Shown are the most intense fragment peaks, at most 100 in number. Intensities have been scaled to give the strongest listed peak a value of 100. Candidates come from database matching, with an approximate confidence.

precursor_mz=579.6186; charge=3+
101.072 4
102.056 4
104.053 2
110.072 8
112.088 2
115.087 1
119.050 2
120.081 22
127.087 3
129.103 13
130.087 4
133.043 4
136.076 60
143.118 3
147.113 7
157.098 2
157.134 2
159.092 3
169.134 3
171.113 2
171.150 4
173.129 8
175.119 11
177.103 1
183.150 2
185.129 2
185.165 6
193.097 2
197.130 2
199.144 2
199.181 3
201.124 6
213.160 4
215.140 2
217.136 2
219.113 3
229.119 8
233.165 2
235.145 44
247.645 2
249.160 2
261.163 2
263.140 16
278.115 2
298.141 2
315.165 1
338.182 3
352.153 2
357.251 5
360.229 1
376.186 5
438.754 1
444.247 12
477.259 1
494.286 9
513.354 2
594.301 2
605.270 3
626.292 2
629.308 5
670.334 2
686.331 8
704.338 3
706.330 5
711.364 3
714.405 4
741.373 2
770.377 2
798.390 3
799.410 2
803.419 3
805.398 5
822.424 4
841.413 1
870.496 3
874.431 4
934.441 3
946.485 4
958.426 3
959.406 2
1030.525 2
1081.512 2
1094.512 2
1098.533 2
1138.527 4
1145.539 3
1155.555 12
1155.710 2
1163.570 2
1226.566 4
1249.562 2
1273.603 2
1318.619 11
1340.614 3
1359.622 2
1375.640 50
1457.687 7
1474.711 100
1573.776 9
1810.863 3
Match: YVVGYGFEVNDRYR
Est. probability: 0.99
Could also be: none in contention
Modifications: none
Chemical formula: C80H113N21O23
Calculated monoisotopic mass: 1735.8318 Da
Mass error: +1.2 ppm
Explained intensity: 68%
Bonds covered: 10 of 13
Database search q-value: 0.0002
Protein match: Hypoxanthine-guanine phosphoribosyltransferase, putative (Tb10.70.6660, Q38CA1)
Location: 201-214
Taxon: Trypanosoma brucei
Precursor neutral mass: 1735.834 Da
Marked peaks:
102.056 imm. E
112.088 imm. R-NH3
120.081 imm. F
129.103 internal-VG-CO
136.076 imm. Y
157.098 internal-VG
171.150 internal-VV-CO
175.119 y1
199.144 internal-VV
201.124 internal-EV-CO
229.119 internal-EV
235.145 a2
247.645 y3^2
263.140 b2
278.115 internal-GYG
338.182 y2
376.186 internal-FEV
477.259 y3-NH3
494.286 y3
706.330 y5-NH3
805.398 y6-NH3
822.424 y6
934.441 y7-NH3
1081.512 y8-NH3
1098.533 y8
1138.527 y9-NH3
1155.555 y9
1318.619 y10
1375.640 y11
1457.687 y12-NH3
1474.711 y12
1573.776 y13

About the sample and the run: The origin of the sample is Trypanosoma brucei. The sample: material: cells; time: bloodstream form. Digestion protease: trypsin. Instrument: Q Exactive. The software merged each recognised isotope cluster into one peak at charge 1.